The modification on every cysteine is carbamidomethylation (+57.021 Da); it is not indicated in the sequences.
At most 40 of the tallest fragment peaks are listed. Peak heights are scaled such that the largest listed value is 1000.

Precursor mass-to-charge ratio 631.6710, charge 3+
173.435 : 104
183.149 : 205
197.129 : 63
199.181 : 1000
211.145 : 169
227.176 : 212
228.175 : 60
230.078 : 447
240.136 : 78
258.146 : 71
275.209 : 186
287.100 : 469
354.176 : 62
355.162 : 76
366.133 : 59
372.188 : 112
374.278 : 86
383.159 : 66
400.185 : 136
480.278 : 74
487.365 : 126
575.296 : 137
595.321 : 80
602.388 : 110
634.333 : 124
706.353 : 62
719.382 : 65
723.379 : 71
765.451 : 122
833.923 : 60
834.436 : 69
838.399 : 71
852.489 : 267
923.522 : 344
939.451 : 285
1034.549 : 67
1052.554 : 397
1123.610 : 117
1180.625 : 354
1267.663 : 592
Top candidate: IINN(+0.98)GLSGAEASYDLVKK [probable]; alternatively IIN(+0.98)NGLSGAEASYDLVKK [outside chance]
Same sequence; the site is what is uncertain.
Modifications: deamidation on N4
Formula: C83H137N21O29
Error: +1.1 ppm
Share of listed intensity explained: 76%
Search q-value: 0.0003
Protein match: UDP-N-acetylglucosamine 1-carboxyvinyltransferase (murA, Q8RIQ1)
Position in protein: 75-92
Measured neutral mass: 1891.991 Da
Order not fixed by the main ion series: N3-N4, G5-L6
Annotation, assuming the first: y2 at 275.209, y3 at 374.278, y4 at 487.365, y5 at 602.388, y6 at 765.451, y7 at 852.489, y8 at 923.522, y9 at 1052.554, y10 at 1123.610, y11 at 1180.625, y12 at 1267.663, y12²⁺ at 634.333, y14²⁺ at 719.382, y16²⁺ at 833.923, b2 at 227.176, y9-H2O at 1034.549, a2 at 199.181, int(NN(+0.98)) at 230.078, int(GLS-H2O) at 240.136, int(GLS) at 258.146, int(NN(+0.98)G) at 287.100, int(SYD) at 366.133, int(INN(+0.98)G) at 400.185

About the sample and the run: The sample was sourced from Fusobacterium nucleatum subsp. nucleatum ATCC 23726. Proteins alkylated, acetone precipitated and trypsin digested; peptides desalted and analysed by nano LC-MS/MS on an Orbitrap Fusion with PicoView ion source. The protease here was trypsin. The measurements used Orbitrap Fusion as the mass spectrometer and HCD for fragmentation.